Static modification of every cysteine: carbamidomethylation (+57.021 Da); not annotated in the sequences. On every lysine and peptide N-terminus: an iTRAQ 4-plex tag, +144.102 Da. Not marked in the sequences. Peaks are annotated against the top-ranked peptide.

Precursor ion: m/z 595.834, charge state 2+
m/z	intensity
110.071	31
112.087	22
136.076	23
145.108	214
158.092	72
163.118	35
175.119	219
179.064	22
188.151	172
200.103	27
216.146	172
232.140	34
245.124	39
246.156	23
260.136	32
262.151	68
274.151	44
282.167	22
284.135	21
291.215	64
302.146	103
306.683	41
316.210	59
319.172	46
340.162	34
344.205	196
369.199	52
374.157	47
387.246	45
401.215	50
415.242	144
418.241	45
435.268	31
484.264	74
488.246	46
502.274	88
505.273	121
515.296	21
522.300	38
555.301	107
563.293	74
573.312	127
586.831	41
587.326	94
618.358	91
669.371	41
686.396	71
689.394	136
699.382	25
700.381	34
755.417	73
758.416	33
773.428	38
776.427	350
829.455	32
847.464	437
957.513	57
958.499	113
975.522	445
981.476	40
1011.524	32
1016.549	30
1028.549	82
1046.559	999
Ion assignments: 175.119 = y1 +R, 262.151 = y2 +S, 319.172 = y3 +G, 418.241 = y4 +V, 505.273 = y5 +S, 618.358 = y6 +I, 689.394 = y7 +A, 776.427 = y8 +S, 847.464 = y9 +A, 975.522 = y10 +Q, 216.146 = b1 +A, 344.205 = b2 +Q, 415.242 = b3 +A, 502.274 = b4 +S, 573.312 = b5 +A, 686.396 = b6 +I, 773.428 = b7 +S, 1016.549 = b10 +VGS, 158.092 = y1-17, 245.124 = y2-17, 302.146 = y3-17, 401.215 = y4-17, 488.246 = y5-17, 758.416 = y8-18, 829.455 = y9-18, 957.513 = y10-18, 958.499 = y10-17, 484.264 = b4-18, 555.301 = b5-18, 669.371 = b6-17, 755.417 = b7-18, 188.151 = a1, 316.210 = a2, 387.246 = a3, 586.831 = prec-18(2+), 587.326 = prec-17(2+), 200.103 = QA internal, 112.087 = imm(R-17), 145.108 = intact tag
Putative IDs:
- AQASAISVGSR 99%
Modified residues: only the fixed ones
Theoretical neutral mass: 1189.6537 Da
Cleavages seen: 10 of 10
Neutral mass: 1189.653 Da
Residues the ladder does not order: none

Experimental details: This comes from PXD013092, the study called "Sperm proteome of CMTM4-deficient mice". The sample is from Mus musculus. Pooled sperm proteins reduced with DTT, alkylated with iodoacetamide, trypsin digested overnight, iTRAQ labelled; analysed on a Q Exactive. Recorded for this sample: material: sperm; itraq mix: Cmtm4 knockout and wild type. Protease: trypsin. The data come from Q Exactive.